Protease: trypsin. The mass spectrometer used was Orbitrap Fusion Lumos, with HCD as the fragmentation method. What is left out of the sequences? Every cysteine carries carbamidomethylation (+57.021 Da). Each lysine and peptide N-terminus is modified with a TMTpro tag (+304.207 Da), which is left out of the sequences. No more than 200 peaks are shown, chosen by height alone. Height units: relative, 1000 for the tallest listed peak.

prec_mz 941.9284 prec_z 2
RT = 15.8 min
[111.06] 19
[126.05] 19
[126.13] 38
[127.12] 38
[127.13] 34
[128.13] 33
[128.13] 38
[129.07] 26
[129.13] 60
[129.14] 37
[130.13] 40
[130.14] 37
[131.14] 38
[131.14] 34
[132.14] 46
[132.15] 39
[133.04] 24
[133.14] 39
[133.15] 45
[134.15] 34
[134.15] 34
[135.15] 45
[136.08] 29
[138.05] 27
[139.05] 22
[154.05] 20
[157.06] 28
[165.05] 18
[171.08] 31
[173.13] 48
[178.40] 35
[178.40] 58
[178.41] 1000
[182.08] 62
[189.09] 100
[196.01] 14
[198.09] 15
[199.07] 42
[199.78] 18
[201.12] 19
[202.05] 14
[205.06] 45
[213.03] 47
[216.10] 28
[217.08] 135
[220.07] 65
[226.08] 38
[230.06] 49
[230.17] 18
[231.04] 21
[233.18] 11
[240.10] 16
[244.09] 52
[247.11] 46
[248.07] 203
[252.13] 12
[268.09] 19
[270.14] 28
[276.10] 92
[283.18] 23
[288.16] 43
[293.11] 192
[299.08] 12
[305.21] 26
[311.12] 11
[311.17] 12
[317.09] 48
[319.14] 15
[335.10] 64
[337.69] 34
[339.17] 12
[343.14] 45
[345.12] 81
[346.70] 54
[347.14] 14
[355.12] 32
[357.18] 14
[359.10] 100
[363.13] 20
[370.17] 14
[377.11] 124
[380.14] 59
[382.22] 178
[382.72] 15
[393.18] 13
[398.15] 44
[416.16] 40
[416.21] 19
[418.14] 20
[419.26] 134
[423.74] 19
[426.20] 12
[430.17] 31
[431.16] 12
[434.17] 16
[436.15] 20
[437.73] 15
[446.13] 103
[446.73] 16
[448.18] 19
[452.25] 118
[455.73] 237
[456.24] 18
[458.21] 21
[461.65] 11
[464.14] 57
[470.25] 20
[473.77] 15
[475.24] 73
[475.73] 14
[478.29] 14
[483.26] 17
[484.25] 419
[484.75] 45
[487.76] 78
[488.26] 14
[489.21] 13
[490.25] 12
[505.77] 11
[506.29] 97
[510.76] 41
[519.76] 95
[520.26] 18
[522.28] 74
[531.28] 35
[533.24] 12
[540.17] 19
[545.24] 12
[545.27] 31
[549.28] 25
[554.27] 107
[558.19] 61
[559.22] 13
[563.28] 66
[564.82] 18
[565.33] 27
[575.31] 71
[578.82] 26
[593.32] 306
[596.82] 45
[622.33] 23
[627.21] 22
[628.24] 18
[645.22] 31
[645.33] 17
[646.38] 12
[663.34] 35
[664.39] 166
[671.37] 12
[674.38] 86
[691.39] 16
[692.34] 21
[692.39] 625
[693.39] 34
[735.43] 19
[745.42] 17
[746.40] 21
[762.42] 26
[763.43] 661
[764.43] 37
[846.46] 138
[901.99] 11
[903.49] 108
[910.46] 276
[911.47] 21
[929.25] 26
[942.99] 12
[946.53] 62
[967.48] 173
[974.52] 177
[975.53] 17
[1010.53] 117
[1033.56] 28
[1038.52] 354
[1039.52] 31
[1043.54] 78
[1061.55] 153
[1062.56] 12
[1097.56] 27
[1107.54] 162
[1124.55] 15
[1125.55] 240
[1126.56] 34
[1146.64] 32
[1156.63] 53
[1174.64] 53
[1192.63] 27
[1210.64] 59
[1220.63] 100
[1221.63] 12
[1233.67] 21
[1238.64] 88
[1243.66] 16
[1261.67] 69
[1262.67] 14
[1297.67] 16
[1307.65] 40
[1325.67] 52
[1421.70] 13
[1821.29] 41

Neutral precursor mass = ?
That works out to 1881.842 Da: (m/z − 1.00728) × 2.

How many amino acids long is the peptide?
It contains 15 residues.

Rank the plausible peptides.
NSSVAM[Oxidation]GASLSCSEY (99%)

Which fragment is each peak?
126.13 = reporter ion, 127.12 = reporter ion, 127.13 = reporter ion, 128.13 = reporter ion, 128.13 = reporter ion, 129.13 = reporter ion, 129.14 = reporter ion, 130.13 = reporter ion, 130.14 = reporter ion, 131.14 = reporter ion, 131.14 = reporter ion, 132.14 = reporter ion, 132.15 = reporter ion, 133.04 = imm. C(cam), 133.14 = reporter ion, 133.15 = reporter ion, 134.15 = reporter ion, 134.15 = reporter ion, 135.15 = reporter ion, 136.08 = imm. Y, 182.08 = y1, 198.09 = internal-GAS-18, 216.10 = internal-GAS, 270.14 = internal-SLS-18, 276.10 = internal-AM[Oxidation]G, 288.16 = internal-SLS, 293.11 = y2-18, 305.21 = intact tag, 311.12 = y2, 317.09 = internal-SCS-18, 335.10 = internal-SCS, 347.14 = internal-AM[Oxidation]GA, 359.10 = internal-CSE-18, 363.13 = internal-M[Oxidation]GAS, 377.11 = internal-CSE, 380.14 = y3-18, 398.15 = y3, 419.26 = b1, 448.18 = internal-SLSC, 464.14 = internal-SCSE, 478.29 = a2, 506.29 = b2, 540.17 = y4-18, 558.19 = y4, 565.33 = a3, 575.31 = b3-18, 593.32 = b3, 627.21 = y5-18, 645.22 = y5, 664.39 = a4, 674.38 = b4-18, 692.39 = b4, 693.39 = b4 iso1, 735.43 = a5, 745.42 = b5-18, 746.40 = b5-17, 763.43 = b5, 764.43 = b5 iso1, 846.46 = b6-64, 903.49 = b7-64, 910.46 = b6, 911.47 = b6 iso1, 967.48 = b7, 974.52 = b8-64, 975.53 = b8-64 iso1, 1010.53 = a8, 1038.52 = b8, 1039.52 = b8 iso1, 1061.55 = b9-64, 1062.56 = b9-64 iso1, 1097.56 = a9, 1107.54 = b9-18, 1125.55 = b9, 1126.56 = b9 iso1, 1174.64 = b10-64, 1210.64 = a10, 1220.63 = b10-18, 1221.63 = b10-18 iso1, 1238.64 = b10, 1261.67 = b11-64, 1262.67 = b11-64 iso1, 1297.67 = a11, 1307.65 = b11-18, 1325.67 = b11, 1421.70 = b12-64

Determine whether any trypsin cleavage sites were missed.
Zero missed sites.

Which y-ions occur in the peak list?
y1, y2, y3, y4 and y5.

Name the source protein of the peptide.
Copper homeostasis protein cutC homolog (CUTC, Q9NTM9), residues 237 to 251.